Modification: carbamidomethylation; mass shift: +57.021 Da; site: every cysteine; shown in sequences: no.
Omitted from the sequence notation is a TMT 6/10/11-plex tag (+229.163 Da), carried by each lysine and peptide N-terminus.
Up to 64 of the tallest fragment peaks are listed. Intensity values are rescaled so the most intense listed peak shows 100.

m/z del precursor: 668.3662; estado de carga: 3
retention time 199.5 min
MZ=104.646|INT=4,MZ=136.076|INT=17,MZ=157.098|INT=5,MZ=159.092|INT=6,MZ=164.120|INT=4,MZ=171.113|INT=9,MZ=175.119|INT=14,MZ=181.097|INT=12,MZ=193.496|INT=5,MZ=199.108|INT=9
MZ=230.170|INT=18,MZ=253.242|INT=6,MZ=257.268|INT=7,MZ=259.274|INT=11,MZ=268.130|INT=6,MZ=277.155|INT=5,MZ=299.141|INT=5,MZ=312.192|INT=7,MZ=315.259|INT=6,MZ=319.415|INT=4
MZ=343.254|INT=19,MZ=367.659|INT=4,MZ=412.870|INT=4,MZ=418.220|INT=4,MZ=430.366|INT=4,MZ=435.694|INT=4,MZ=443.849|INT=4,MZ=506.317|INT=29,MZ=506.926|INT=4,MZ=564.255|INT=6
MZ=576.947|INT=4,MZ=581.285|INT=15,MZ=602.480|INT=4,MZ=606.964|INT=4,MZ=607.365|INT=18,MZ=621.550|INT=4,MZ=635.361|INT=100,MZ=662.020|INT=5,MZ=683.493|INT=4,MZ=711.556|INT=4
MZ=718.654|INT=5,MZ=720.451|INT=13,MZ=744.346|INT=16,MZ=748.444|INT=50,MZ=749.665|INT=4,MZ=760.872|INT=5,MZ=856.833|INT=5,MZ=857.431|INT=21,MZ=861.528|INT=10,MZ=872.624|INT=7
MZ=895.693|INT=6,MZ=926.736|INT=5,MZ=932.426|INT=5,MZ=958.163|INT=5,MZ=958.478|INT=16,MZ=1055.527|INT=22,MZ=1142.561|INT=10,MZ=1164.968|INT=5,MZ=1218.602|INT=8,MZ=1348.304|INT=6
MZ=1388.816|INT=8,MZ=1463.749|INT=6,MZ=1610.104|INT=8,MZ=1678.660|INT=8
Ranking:
#1 LYELLSPTLYYGWR	99%
Matched intensity: 69% | Backbone bonds with an ion: 12 of 13 | Source protein: Uncharacterized protein (MGAL_10B021952, A0A8B6G8U4) | Precursor neutral mass: 2002.077 Da | Stretches of unproven order: G12-W13
Fragment annotation: 136.08 = Y immonium, 159.09 = W immonium, 171.11 = int. PT-CO, 175.12 = y1, 181.10 = int. PT-H2O, 199.11 = int. PT, 230.17 = cleaved tag, 277.16 = int. LY, 312.19 = int. PTL, 315.26 = a1, 343.25 = b1, 418.22 = y3, 506.32 = b2, 564.26 = y4-NH3, 581.29 = y4, 607.37 = a3, 635.36 = b3, 720.45 = a4, 744.35 = y5, 748.44 = b4, 857.43 = y6, 861.53 = b5, 958.48 = y7, 1055.53 = y8, 1142.56 = y9

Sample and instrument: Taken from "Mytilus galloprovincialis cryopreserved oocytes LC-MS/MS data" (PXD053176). Sample species: Mytilus galloprovincialis. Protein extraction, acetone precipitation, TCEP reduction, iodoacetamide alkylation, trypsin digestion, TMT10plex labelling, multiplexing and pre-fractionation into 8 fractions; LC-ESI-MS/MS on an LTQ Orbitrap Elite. Experimental condition: material: oocytes; multiplexed conditions: seawater control, DMSO 1.5 M, ethylene glycol 1.5 M, each cryoprotectant with flash freezing or monitored slow freezing; fraction: 8. The proteins had been digested by trypsin. The instrument was LTQ Orbitrap Elite.